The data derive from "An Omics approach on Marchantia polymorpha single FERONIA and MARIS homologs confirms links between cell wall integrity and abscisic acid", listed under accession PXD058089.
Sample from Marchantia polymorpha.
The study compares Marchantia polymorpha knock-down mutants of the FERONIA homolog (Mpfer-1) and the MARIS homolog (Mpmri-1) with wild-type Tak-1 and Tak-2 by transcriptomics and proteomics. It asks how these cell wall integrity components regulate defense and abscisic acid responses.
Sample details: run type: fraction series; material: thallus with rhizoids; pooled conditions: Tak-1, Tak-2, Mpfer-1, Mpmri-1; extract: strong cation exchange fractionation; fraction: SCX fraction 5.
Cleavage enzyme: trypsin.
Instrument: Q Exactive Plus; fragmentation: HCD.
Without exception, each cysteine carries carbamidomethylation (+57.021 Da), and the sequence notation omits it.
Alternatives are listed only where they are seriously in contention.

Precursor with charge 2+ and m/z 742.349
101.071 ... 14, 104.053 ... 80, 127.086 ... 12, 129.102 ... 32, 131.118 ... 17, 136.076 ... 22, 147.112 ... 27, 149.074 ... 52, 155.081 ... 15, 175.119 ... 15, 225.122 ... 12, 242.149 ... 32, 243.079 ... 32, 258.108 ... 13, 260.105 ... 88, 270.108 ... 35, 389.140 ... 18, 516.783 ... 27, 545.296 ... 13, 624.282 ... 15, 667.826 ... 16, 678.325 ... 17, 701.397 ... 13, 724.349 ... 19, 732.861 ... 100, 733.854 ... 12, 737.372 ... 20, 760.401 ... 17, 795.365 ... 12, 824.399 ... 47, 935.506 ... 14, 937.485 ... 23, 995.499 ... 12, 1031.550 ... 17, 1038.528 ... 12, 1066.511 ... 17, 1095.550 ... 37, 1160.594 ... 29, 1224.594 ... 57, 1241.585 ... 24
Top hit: MQEGTLSLMQM(ox)AK (confidence 0.55) or MQEGTLSLM(ox)QMAK (confidence 0.40)
The peaks do not settle the modification site.
Protein match: Acetyl-coenzyme A carboxylase carboxyl transferase subunit beta, chloroplastic (accD, P12217); Species: Marchantia polymorpha; Observed mass: 1482.683 Da
Marked peaks, assuming the first: immonium Q = 101.071, immonium M = 104.053, y1-H2O = 129.102, y1 = 147.112, b2-NH3 = 243.079, internal-QE = 258.108, b2 = 260.105, y5 = 624.282, y12-H2O²⁺ = 667.826, y6 = 737.372, y7-CH4SO = 760.401, y7 = 824.399, y8 = 937.485, y10-CH4SO = 1031.550, y9 = 1038.528, y10 = 1095.550, y11-CH4SO = 1160.594, y11 = 1224.594